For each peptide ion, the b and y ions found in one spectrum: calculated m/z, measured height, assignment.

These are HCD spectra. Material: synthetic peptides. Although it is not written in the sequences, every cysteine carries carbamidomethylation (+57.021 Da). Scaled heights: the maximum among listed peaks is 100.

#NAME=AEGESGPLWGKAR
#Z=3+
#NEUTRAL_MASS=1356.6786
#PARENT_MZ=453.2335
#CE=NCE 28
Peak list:
(175.119,3) [y1]  (187.629,1) [y3^2+]  (201.087,29) [b2]  (216.140,1) [y4^2+]  (246.156,3) [y2]  (258.108,4) [b3]  (309.180,3) [y5^2+]  (365.722,1) [y6^2+]
(374.251,2) [y3]  (387.151,1) [b4]  (414.248,18) [y7^2+]  (431.272,23) [y4]  (442.759,24) [y8^2+]  (486.275,52) [y9^2+]  (531.205,1) [b6]  (550.796,7) [y10^2+]
(579.307,100) [y11^2+]  (617.352,19) [y5]  (628.257,1) [b7]  (643.828,10) [y12^2+]  (730.436,3) [y6]  (741.341,1) [b8]  (827.489,8) [y7]  (884.510,4) [y8]
(971.542,6) [y9]  (1100.585,1) [y10]

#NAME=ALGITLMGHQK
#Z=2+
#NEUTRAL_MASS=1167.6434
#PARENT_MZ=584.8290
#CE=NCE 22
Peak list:
(147.113,10) [y1]  (185.128,19) [b2]  (242.150,26) [b3]  (275.171,16) [y2]  (355.234,19) [b4]  (407.716,3) [y7^2+]  (456.282,11) [b5]  (464.258,5) [y8^2+]
(469.252,18) [y4]  (492.768,62) [y9^2+]  (549.310,18) [y10^2+]  (569.366,4) [b6]  (600.292,26) [y5]  (713.376,24) [y6]  (814.424,100) [y7]  (894.487,10) [b9]
(984.530,52) [y9]  (1022.545,4) [b10]

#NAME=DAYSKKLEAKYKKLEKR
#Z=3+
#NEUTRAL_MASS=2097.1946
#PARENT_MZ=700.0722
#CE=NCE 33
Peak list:
(175.119,71) [y1]  (187.071,27) [b2]  (303.214,100) [y2]  (337.221,5) [y5^2+]  (350.135,34) [b3]  (401.269,17) [y6^2+]  (432.257,17) [y3]  (437.167,16) [b4]
(482.801,33) [y7^2+]  (545.341,54) [y4]  (546.848,13) [y8^2+]  (565.262,2) [b5]  (567.811,21) [b10^2+]  (582.367,35) [y9^2+]  (646.888,14) [y10^2+]  (649.343,20) [b11^2+]
(673.436,90) [y5]  (693.357,11) [b6]  (703.430,54) [y11^2+]  (713.390,18) [b12^2+]  (767.477,79) [y12^2+]  (777.438,10) [b13^2+]  (801.531,49) [y6]  (806.441,11) [b7]
(831.525,37) [y13^2+]  (833.980,4) [b14^2+]  (875.041,61) [y14^2+]  (898.501,22) [b15^2+]  (935.483,12) [b8]  (956.573,20) [y15^2+]  (962.549,5) [b16^2+]  (964.594,43) [y7]
(1006.520,8) [b9]  (1092.689,7) [y8]  (1134.615,4) [b10]  (1163.726,7) [y9]  (1292.769,4) [y10]  (1297.679,2) [b11]

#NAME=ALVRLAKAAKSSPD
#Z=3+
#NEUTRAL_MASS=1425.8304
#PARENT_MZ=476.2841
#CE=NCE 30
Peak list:
(134.045,1) [y1]  (185.128,26) [b2]  (220.653,3) [b4^2+]  (231.098,94) [y2]  (277.195,3) [b5^2+]  (284.197,1) [b3]  (312.713,4) [b6^2+]  (318.130,10) [y3]
(338.169,5) [y7^2+]  (376.761,6) [b7^2+]  (402.217,13) [y8^2+]  (405.162,3) [y4]  (412.279,35) [b8^2+]  (437.735,3) [y9^2+]  (440.298,16) [b4]  (447.798,4) [b9^2+]
(494.277,1) [y10^2+]  (511.845,14) [b10^2+]  (533.257,15) [y5]  (553.382,16) [b5]  (572.328,11) [y11^2+]  (598.877,56) [b12^2+]  (604.294,37) [y6]  (621.862,100) [y12^2+]
(624.419,57) [b6]  (647.404,1) [b13^2+]  (675.331,57) [y7]  (678.404,25) [y13^2+]  (752.514,20) [b7]  (803.426,9) [y8]  (823.551,2) [b8]  (874.463,1) [y9]
(894.588,4) [b9]  (1022.683,1) [b10]

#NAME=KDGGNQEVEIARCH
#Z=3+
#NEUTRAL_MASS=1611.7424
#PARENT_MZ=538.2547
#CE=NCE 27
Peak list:
(156.077,26) [y1]  (236.608,3) [y3^2+]  (236.611,3) [b5^2+]  (244.129,5) [b2]  (272.126,5) [y4^2+]  (300.640,8) [b6^2+]  (316.107,5) [y2]  (328.668,22) [y5^2+]
(365.162,30) [b7^2+]  (393.190,19) [y6^2+]  (414.696,10) [b8^2+]  (442.724,16) [y7^2+]  (472.209,15) [y3]  (472.215,15) [b5]  (479.217,9) [b9^2+]  (507.245,5) [y8^2+]
(543.246,57) [y4]  (571.275,5) [y9^2+]  (571.278,5) [b11^2+]  (600.274,20) [b6]  (649.328,8) [b12^2+]  (656.330,48) [y5]  (685.318,41) [y12^2+]  (729.316,66) [b7]
(742.831,100) [y13^2+]  (785.372,71) [y6]  (828.385,17) [b8]  (884.441,24) [y7]  (957.427,24) [b9]

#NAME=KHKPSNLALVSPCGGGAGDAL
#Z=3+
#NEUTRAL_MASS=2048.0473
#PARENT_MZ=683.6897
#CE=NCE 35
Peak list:
(132.102,100) [y1]  (203.139,48) [y2]  (266.161,46) [b2]  (394.256,15) [b3]  (403.238,14) [b7^2+]  (438.756,45) [b8^2+]  (495.298,42) [b9^2+]  (544.832,27) [b10^2+]
(588.348,35) [b11^2+]  (716.890,9) [b13^2+]  (745.401,6) [b14^2+]  (802.422,17) [b16^2+]  (805.468,9) [b7]  (874.372,9) [y10]  (876.505,24) [b8]  (923.965,7) [b19^2+]
(989.589,22) [b9]  (1088.657,30) [b10]  (1175.690,20) [b11]

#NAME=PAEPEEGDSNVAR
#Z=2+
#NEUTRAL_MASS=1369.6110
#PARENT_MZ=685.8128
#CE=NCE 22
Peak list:
(169.097,21) [b2]  (175.119,4) [y1]  (246.156,4) [y2]  (298.140,100) [b3]  (395.193,1) [b4]  (459.267,2) [y4]  (524.235,5) [b5]  (537.247,33) [y10^2+]
(546.299,10) [y5]  (601.768,23) [y11^2+]  (637.286,3) [y12^2+]  (653.278,10) [b6]  (661.326,2) [y6]  (710.299,2) [b7]  (718.348,17) [y7]  (825.326,6) [b8]
(847.390,7) [y8]  (976.433,2) [y9]  (1073.486,76) [y10]  (1125.469,1) [b11]  (1196.507,2) [b12]  (1202.528,9) [y11]  (1273.566,3) [y12]

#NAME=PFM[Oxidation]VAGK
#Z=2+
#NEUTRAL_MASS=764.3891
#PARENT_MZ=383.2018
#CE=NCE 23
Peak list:
(147.113,18) [y1]  (204.134,26) [y2]  (245.128,37) [b2]  (275.171,18) [y3]  (334.675,9) [y6^2+]  (374.240,19) [y4]  (392.164,31) [b3]  (491.232,15) [b4]
(521.275,81) [y5]  (562.269,13) [b5]  (619.291,6) [b6]  (668.344,100) [y6]

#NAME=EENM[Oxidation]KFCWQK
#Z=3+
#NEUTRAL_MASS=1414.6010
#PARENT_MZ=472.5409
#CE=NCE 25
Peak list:
(147.113,21) [y1]  (231.129,2) [y3^2+]  (259.092,6) [b2]  (275.171,9) [y2]  (311.144,8) [y4^2+]  (384.679,11) [y5^2+]  (448.726,59) [y6^2+]  (461.251,40) [y3]
(522.244,47) [y7^2+]  (579.265,100) [y8^2+]  (621.281,57) [y4]  (643.786,11) [y9^2+]  (768.350,18) [y5]  (795.334,1) [b6]  (896.445,6) [y6]

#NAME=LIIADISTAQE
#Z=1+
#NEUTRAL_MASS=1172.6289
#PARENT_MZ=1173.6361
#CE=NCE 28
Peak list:
(227.175,25) [b2]  (276.119,11) [y2]  (340.259,21) [b3]  (347.156,5) [y3]  (411.297,13) [b4]  (448.204,4) [y4]  (526.324,100) [b5]  (535.236,8) [y5]
(639.408,32) [b6]  (648.320,4) [y6]  (726.440,9) [b7]  (763.347,2) [y7]  (827.487,3) [b8]  (834.384,1) [y8]  (898.524,6) [b9]  (947.468,1) [y9]
(1026.583,2) [b10]

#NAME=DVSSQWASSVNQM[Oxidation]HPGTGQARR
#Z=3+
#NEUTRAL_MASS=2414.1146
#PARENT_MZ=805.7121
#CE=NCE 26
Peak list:
(175.119,3) [y1]  (215.103,27) [b2]  (302.135,13) [b3]  (389.167,3) [b4]  (421.733,13) [y8^2+]  (490.263,3) [y9^2+]  (517.225,5) [b5]  (684.831,6) [y12^2+]
(703.305,7) [b6]  (774.342,6) [b7]  (777.881,12) [y14^2+]  (821.397,57) [y15^2+]  (856.916,91) [y16^2+]  (949.956,100) [y17^2+]  (1013.985,28) [y18^2+]  (1057.501,25) [y19^2+]
(1101.017,58) [y20^2+]